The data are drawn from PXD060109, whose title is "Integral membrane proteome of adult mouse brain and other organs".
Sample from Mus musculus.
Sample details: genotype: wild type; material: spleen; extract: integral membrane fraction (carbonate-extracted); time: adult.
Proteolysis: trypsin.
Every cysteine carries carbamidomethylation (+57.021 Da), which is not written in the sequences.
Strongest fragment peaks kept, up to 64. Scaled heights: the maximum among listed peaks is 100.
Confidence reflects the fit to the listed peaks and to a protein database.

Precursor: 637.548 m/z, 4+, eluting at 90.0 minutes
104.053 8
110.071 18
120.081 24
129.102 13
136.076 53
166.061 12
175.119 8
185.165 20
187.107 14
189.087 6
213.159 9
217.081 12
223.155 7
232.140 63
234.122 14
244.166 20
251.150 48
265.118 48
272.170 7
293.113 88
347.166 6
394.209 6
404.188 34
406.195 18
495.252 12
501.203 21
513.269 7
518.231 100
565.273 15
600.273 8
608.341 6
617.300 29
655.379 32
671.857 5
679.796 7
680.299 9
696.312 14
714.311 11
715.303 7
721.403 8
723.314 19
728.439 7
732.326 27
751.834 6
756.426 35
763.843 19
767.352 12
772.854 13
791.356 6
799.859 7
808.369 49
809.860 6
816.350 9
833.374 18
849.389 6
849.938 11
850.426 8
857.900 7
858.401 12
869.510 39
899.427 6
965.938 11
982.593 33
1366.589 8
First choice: LHGEQMASYFGHSVAVTDVNGDGR (confidence 99%)
Modified residues: none
Formula: C108H163N33O37S
Theoretical neutral mass: 2546.1608 Da
Cleavages seen: 16 of 23
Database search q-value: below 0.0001
Protein match: Integrin alpha-IIb (Itga2b, Q9QUM0)
Taxon: Mus musculus
Neutral mass: 2546.163 Da
Order taken from the database: L1-H2, G3-Q5, S8-H12
Identified fragments:
104.053 8 imm M
110.071 18 imm H
120.081 24 imm F
129.102 13 ?
136.076 53 imm Y
166.061 12 ?
175.119 8 y1+
185.165 20 ?
187.107 14 internal-SV
189.087 6 internal-TD-CO
213.159 9 ?
217.081 12 internal-TD
223.155 7 a2+
232.140 63 y2+
234.122 14 ?
244.166 20 ?
251.150 48 b2+
265.118 48 ?
272.170 7 ?
293.113 88 ?
347.166 6 y3+
394.209 6 ?
404.188 34 y4+
406.195 18 ?
495.252 12 ?
501.203 21 y5-NH3+
513.269 7 ?
518.231 100 y5+
565.273 15 b5+
600.273 8 y6-NH3+
608.341 6 ?
617.300 29 y6+
655.379 32 ?
671.857 5 ?
679.796 7 b12++
680.299 9 b12++ iso1
696.312 14 b6+
714.311 11 y7-H2O+
715.303 7 y7-NH3+
721.403 8 ?
723.314 19 b13++
728.439 7 ?
732.326 27 y7+
751.834 6 ?
756.426 35 ?
763.843 19 b14-H2O++
767.352 12 b7+
772.854 13 b14++
791.356 6 ?
799.859 7 b15-NH3++
808.369 49 b15++
809.860 6 ?
816.350 9 y8-NH3+
833.374 18 y8+
849.389 6 b16-NH3++
849.938 11 ?
850.426 8 ?
857.900 7 b16++
858.401 12 b16++ iso1
869.510 39 ?
899.427 6 b17-H2O++
965.938 11 b18++
982.593 33 ?
1366.589 8 ?